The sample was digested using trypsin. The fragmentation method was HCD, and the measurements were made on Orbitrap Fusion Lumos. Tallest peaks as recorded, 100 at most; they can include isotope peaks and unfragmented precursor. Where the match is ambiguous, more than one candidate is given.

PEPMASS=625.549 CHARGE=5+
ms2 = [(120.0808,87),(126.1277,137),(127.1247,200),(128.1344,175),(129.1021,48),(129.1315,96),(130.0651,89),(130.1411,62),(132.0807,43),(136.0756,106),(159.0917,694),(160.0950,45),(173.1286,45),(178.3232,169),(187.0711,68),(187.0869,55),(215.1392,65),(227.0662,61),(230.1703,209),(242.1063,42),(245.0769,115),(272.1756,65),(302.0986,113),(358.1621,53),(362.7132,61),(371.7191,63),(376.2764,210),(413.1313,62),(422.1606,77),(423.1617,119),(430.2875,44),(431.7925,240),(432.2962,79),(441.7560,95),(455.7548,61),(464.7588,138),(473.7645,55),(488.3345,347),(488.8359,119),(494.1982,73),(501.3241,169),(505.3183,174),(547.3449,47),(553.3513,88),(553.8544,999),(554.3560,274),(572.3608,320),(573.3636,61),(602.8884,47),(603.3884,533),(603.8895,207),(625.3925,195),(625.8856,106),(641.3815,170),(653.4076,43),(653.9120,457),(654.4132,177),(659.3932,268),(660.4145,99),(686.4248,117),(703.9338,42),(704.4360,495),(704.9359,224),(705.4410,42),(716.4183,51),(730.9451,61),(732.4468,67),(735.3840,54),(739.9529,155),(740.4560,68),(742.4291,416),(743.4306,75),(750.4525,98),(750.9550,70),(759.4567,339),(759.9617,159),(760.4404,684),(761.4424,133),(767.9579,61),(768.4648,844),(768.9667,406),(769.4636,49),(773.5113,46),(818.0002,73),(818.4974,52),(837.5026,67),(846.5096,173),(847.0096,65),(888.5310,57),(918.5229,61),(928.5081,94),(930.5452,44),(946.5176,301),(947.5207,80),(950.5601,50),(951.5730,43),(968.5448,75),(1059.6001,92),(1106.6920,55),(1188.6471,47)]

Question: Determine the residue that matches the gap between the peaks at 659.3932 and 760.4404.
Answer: A difference of 101.0472 is observed; it matches threonine (T), residue mass 101.0477.

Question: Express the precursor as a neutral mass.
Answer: From (m/z − 1.00728) × 5 we get 3122.709 Da.

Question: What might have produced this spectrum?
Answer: [TMT6plex]-LSAASTWLEDEGVGATTVMLK[TMT6plex]EK[TMT6plex]
Confidence in the match: 0.99
Other possibilities: none close

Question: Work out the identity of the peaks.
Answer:
- 126.1277: reporter ion
- 127.1247: reporter ion
- 128.1344: reporter ion
- 129.1315: reporter ion
- 130.1411: reporter ion
- 159.0917: W immonium
- 160.0950: W immonium 13C
- 187.0711: EG internal
- 227.0662: ED-H2O internal
- 230.1703: intact tag
- 245.0769: ED internal
- 302.0986: DEG internal
- 358.1621: LED internal
- 376.2764: y1
- 430.2875: b2
- 431.7925: y3++
- 432.2962: y3++ 13C
- 488.3345: y4++
- 488.8359: y4++ 13C
- 501.3241: b3
- 505.3183: y2
- 553.8544: y5++
- 554.3560: y5++ 13C
- 572.3608: b4
- 573.3636: b4 13C
- 603.3884: y6++
- 603.8895: y6++ 13C
- 641.3815: b5-H2O
- 653.9120: y7++
- 654.4132: y7++ 13C
- 659.3932: b5
- 704.4360: y8++
- 704.9359: y8++ 13C
- 705.4410: y8++ 13C2
- 730.9451: y9-H2O++
- 732.4468: a6
- 739.9529: y9++
- 740.4560: y9++ 13C
- 742.4291: b6-H2O
- 743.4306: b6-H2O 13C
- 759.4567: y10-H2O++
- 759.9617: y10-H2O++ 13C
- 760.4404: b6
- 761.4424: b6 13C
- 768.4648: y10++
- 768.9667: y10++ 13C
- 769.4636: y10++ 13C2
- 818.0002: y11++
- 818.4974: y11++ 13C
- 837.5026: y12-H2O++
- 846.5096: y12++
- 847.0096: y12++ 13C
- 918.5229: a7
- 928.5081: b7-H2O
- 946.5176: b7
- 947.5207: b7 13C
- 968.5448: y14++
- 1059.6001: b8
- 1106.6920: y5
- 1188.6471: b9